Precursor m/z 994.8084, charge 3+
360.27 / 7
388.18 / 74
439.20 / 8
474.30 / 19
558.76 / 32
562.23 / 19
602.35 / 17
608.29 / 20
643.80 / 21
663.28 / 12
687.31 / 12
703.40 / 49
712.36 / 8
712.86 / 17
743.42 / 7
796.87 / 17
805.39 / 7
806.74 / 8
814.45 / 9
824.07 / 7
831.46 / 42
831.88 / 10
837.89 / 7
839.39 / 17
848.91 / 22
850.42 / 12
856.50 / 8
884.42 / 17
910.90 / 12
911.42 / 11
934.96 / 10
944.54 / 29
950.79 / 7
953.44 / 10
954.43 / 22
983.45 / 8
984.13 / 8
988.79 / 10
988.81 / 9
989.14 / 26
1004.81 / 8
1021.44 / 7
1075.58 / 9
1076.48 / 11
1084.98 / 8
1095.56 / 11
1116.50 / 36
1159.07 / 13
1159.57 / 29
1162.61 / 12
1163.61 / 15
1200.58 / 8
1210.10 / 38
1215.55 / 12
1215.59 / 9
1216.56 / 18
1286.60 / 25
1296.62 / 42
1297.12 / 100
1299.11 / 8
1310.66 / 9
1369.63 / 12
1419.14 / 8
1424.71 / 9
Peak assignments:
mz,ion
703.40,y6
831.46,y7
1116.50,b10
558.76,b10 2+
944.54,y8
989.14,precursor-NH3 3+
1286.60,b12
954.43,b17 2+
848.91,y14 2+
643.80,b12 2+
608.29,b11 2+
474.30,y4
1216.56,b11 M+1
884.42,y15 2+
796.87,y13-NH3 2+
602.35,y5
839.39,b8
1163.61,y10 M+1
1215.55,b11
1162.61,y10
910.90,b16 2+
687.31,b13 2+
1076.48,b19 2+
988.79,precursor-H2O 3+
953.44,b9
1075.58,y9
439.20,b4
712.36,y12 2+
805.39,y13 2+
Likeliest peptide: DHSVAESLNYVASWNM[Oxidation]SMLQTQDLVK
Estimated confidence: very high
Not ruled out: nothing close
Theoretical neutral mass: 2981.3899 Da | Explained intensity: 49% | Cleavages seen: 15 of 25 | Neutral mass: 2981.403 Da

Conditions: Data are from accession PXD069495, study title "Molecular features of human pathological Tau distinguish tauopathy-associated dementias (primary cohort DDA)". Taxonomy: Homo sapiens. Sample conditions: material: cerebral cortex; clinical group: chronic traumatic encephalopathy; extract: sarkosyl-insoluble fraction. Cleaved with trypsin. Recorded on timsTOF Pro.